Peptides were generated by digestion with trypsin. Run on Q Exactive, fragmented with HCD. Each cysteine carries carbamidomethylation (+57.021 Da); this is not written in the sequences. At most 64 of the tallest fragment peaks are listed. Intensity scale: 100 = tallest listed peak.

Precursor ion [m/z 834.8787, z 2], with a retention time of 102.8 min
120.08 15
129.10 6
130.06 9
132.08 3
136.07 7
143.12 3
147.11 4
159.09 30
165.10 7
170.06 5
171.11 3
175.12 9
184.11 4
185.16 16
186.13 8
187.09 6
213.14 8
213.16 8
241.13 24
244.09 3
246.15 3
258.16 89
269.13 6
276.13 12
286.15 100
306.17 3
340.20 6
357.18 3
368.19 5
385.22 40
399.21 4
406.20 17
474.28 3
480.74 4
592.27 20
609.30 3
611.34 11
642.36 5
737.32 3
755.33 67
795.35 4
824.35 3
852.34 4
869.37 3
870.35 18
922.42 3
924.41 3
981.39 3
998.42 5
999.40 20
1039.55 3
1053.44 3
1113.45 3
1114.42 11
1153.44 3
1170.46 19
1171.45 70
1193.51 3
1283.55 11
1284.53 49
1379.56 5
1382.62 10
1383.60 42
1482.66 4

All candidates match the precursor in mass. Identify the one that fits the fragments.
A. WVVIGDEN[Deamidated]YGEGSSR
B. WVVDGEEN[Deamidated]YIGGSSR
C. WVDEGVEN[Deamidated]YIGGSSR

WVVIGDEN[Deamidated]YGEGSSR, option A. The counts of b and y ions that match are 13 for A, 7 for B and 5 for C.

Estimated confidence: 99%
Ion assignments:
ion	m/z
y1	175.12
y4	406.20
y6	592.27
y7	755.33
y8	870.35
y9	999.40
y10	1114.42
y11	1171.45
y12	1284.53
y13	1383.60
y14	1482.66
b2	286.15
b3	385.22
y7-H2O	737.32
y8-H2O	852.34
y9-H2O	981.39
y11-H2O	1153.44
a2	258.16
int IG-CO	143.12
int IG	171.11
int VI-CO	185.16
int VI	213.16
int GEG	244.09
imm. Y	136.07
imm. W	159.09